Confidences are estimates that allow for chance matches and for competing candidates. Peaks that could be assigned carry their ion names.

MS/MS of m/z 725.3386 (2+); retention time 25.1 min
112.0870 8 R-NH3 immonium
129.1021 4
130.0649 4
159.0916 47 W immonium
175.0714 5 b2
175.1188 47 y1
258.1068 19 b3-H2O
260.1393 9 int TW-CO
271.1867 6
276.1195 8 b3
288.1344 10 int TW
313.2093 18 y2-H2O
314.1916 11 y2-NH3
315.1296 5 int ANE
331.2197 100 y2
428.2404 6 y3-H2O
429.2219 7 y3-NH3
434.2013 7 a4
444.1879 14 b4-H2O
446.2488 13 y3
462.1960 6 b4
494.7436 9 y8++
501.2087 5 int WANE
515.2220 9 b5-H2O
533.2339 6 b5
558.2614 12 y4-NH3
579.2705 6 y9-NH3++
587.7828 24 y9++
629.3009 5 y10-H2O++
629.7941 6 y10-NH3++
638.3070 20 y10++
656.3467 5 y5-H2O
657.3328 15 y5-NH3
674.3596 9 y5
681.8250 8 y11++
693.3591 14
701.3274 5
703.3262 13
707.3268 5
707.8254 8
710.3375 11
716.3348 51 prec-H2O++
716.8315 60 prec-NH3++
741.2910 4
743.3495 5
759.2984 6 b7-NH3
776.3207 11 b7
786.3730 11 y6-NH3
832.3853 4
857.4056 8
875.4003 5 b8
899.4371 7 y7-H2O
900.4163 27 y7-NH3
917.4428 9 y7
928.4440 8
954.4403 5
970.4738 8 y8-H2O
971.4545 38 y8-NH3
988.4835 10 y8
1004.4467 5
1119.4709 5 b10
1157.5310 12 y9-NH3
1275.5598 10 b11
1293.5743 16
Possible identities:
  SSTWANEVEDRR	secure, 99%
Modified residues: none | Molecular formula: C59H92N20O23 | Precursor mass error: -1.2 ppm | Bonds covered: 10 of 11 | Order taken from the database: N6-E7

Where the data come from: Recorded for this sample: run type: standard. The technique used to fragment the peptides was HCD. Source: synthetic peptides.